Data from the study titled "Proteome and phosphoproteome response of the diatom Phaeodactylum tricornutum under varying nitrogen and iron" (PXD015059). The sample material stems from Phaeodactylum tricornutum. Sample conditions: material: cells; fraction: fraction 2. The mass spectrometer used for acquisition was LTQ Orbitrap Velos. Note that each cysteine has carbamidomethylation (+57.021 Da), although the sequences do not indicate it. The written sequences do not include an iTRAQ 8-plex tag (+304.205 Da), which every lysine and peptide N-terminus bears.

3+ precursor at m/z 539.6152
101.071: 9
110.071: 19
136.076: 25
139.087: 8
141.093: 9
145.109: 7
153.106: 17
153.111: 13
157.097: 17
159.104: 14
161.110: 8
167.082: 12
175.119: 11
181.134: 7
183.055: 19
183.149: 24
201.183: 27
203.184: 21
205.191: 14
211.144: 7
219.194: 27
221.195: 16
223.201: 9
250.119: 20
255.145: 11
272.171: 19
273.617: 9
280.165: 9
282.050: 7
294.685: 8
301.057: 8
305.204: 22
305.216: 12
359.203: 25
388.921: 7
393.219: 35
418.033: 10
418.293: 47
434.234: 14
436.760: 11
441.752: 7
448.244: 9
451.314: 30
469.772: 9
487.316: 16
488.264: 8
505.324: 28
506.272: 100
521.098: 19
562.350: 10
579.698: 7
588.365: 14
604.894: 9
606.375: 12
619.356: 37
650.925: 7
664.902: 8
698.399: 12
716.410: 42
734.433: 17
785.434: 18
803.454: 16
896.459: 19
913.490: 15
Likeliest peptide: LSTQS(ph)PIFSPR (0.99)
PTMs: phosphorylation on S5; Molecular formula: C62[13C]7H114N18[15N]O23P; Theoretical neutral mass: 1615.8278 Da; Explained intensity: 49%; Precursor neutral mass: 1615.824 Da
Interpreted peaks: 101.071 (immonium Q); 175.119 (y(1)); 183.149 (int. PI-CO); 211.144 (int. PI); 255.145 (y(2)-NH3); 272.171 (y(2)); 305.216 (intact tag); 359.203 (y(3)); 393.219 (y(7)-H3PO4 2+); 418.293 (b(1)); 487.316 (b(2)-H2O); 488.264 (y(4)-H2O); 505.324 (b(2)); 506.272 (y(4)); 588.365 (b(3)-H2O); 606.375 (b(3)); 619.356 (y(5)); 698.399 (y(6)-H2O); 716.410 (y(6)); 734.433 (b(4)); 785.434 (y(7)-H3PO4); 803.454 (b(5)-H3PO4); 913.490 (y(8)-H3PO4)